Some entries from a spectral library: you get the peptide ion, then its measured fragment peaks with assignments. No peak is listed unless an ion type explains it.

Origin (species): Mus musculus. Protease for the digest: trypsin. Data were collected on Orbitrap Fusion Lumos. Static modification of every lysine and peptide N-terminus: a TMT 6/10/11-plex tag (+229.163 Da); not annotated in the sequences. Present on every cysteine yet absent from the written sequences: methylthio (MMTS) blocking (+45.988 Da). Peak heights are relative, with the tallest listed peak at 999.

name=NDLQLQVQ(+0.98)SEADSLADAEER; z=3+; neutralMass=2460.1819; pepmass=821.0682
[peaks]
1520.672; 38 <y14>
1421.605; 83 <y13>
1403.590; 59 <y13-H2O>
1292.556; 193 <y12>
1205.525; 90 <y11>
1187.515; 31 <y11-H2O>
1169.633; 73 <b8>
1076.483; 289 <y10>
1040.591; 66 <b7>
1005.446; 269 <y9>
941.523; 269 <b6>
913.528; 37 <a6>
890.420; 325 <y8>
813.466; 409 <b5>
803.389; 105 <y7>
785.471; 56 <a5>
700.382; 999 <b4>
690.305; 290 <y6>
672.387; 81 <a4>
619.268; 158 <y5>
572.323; 350 <b3>
504.241; 380 <y4>
459.239; 316 <b2>
433.204; 51 <y3>
344.213; 37 <b1>
304.161; 182 <y2>
242.150; 101 <int LQ>
230.170; 114 <intact tag>
228.134; 50 <int QV>
217.082; 77 <int Q(+0.98)S>
201.123; 34 <int SL>
199.071; 54 <int Q(+0.98)S-H2O>
183.112; 35 <int SL-H2O>
175.119; 179 <y1>
102.055; 58 <E immonium>
101.071; 75 <Q immonium>
P(correct): 0.98